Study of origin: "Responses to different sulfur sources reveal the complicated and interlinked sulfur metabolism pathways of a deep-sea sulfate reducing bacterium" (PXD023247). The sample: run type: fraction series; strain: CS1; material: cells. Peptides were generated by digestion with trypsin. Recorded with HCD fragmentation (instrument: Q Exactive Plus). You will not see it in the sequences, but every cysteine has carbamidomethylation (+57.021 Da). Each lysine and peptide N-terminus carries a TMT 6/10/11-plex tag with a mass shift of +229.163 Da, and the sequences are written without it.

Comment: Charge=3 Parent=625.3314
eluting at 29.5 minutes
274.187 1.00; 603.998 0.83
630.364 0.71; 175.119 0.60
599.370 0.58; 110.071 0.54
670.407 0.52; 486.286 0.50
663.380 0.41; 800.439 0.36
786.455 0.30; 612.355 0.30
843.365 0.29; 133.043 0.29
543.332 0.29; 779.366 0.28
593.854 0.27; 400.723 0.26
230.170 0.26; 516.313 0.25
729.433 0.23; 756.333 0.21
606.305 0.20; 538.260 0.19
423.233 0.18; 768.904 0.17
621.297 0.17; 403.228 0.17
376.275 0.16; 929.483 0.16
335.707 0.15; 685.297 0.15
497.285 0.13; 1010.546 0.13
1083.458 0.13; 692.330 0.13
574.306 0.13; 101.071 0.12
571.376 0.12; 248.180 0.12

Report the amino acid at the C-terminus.
The residue is arginine (R).

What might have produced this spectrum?
AGGAIAM(+15.99)QEHFIEVR, high

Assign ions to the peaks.
101.071 -> imm. Q, 110.071 -> imm. H, 175.119 -> y1, 230.170 -> tag ion, 274.187 -> y2, 400.723 -> y6(2+), 403.228 -> y3, 486.286 -> b4, 516.313 -> y4, 571.376 -> a5, 599.370 -> b5, 603.998 -> precursor-64(3+), 606.305 -> b10(2+), 663.380 -> y5, 670.407 -> b6, 800.439 -> y6, 929.483 -> y7, 1010.546 -> b9-64
Probable co-eluting peptide: LAESVGSCSAM(+15.99)DFTR, 3+, precursor 625.96. Ions: 423.233 -> y3, 538.260 -> y4, 543.332 -> b3, 630.364 -> b4, 685.297 -> y5, 729.433 -> b5, 756.333 -> y6, 786.455 -> b6, 843.365 -> y7